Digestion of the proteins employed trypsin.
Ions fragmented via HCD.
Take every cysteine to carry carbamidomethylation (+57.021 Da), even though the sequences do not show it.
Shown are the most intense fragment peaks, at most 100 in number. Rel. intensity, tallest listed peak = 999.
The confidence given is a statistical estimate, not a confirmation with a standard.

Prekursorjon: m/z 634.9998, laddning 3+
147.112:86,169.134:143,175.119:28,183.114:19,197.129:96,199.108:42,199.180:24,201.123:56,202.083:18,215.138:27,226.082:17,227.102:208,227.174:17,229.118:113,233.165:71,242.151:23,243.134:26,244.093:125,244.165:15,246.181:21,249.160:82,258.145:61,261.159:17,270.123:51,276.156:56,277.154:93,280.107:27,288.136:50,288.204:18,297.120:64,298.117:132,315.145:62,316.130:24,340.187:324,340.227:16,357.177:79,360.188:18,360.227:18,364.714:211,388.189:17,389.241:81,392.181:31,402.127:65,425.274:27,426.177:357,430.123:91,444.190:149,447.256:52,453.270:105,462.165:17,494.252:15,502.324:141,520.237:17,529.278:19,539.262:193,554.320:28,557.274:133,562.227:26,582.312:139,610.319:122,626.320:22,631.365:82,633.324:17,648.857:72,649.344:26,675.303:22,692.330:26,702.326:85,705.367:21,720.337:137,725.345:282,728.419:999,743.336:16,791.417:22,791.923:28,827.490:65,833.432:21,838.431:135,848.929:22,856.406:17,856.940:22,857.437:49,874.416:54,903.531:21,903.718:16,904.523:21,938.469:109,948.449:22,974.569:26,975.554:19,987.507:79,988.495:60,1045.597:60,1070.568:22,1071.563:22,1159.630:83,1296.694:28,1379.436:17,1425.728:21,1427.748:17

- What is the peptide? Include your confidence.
  EWQLYLDQVPELLEK [near certain]

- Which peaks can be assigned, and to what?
  728.42: y6 | 426.18: b3-H2O | 340.19: int. PEL | 364.71: y6 2+ | 227.10: int. PE | 539.26: b4-H2O | 444.19: b3 | 169.13: int. VP-CO | 502.32: y4 | 582.31: int. PELLE | 720.34: b5 | 557.27: b4 | 298.12: b2-H2O | 244.09: int. DQ | 229.12: int. LD | 453.27: int. PELL | 197.13: int. VP | 277.15: int. LY | 147.11: y1 | 702.33: b5-H2O | 249.16: int. LY-CO | 631.37: y5 | 389.24: y3 | 357.18: int. LDQ | 827.49: y7 | 315.15: int. WQ | 258.15: y2-H2O | 201.12: int. LD-CO | 276.16: y2 | 288.14: a2 | 199.11: int. PE-CO | 392.18: int. YLD | 215.14: int. EL-CO | 243.13: int. EL | 316.13: b2 | 199.18: int. LL-CO | 242.15: int. QL | 1071.56: y9 iso1 | 1070.57: y9 | 948.45: b7 | 529.28: a4 | 227.17: int. LL

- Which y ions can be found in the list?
  y1, y2, y3, y4, y5, y6, y7 and y9.